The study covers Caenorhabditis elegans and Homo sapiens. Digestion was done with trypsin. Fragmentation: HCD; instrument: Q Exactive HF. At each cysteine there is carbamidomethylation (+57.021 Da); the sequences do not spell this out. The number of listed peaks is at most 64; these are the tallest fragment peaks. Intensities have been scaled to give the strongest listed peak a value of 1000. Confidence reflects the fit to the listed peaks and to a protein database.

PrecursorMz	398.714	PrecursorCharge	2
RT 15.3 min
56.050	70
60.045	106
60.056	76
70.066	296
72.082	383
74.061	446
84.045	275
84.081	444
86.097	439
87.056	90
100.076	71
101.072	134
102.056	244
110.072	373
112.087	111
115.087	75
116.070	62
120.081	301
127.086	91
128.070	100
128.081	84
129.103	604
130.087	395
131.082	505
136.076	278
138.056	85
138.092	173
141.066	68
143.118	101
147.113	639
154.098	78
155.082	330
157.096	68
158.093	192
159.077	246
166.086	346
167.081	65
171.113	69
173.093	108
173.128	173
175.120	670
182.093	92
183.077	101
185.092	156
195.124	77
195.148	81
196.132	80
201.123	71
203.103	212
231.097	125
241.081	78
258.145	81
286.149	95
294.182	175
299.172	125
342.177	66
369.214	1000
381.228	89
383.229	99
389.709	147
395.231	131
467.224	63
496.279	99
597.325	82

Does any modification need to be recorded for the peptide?
None.

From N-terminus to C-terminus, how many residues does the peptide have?
7 residues long.

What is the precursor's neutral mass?
(m/z − 1.00728) × 2 = 795.413 Da.

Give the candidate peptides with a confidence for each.
QATTTFK
Confidence in the match: almost certain, 98%

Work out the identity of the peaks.
y1: 147.113
y1-H2O: 129.103
imm(T): 74.061
imm(K-NH3): 84.081
y1-NH3: 130.087
imm(F): 120.081
imm(Q-NH3): 84.045
y2: 294.182
parent-H2O(2+): 389.709
a1: 101.072
y3: 395.231
b2-NH3: 183.077
y4: 496.279
b2-H2O: 182.093
y5: 597.325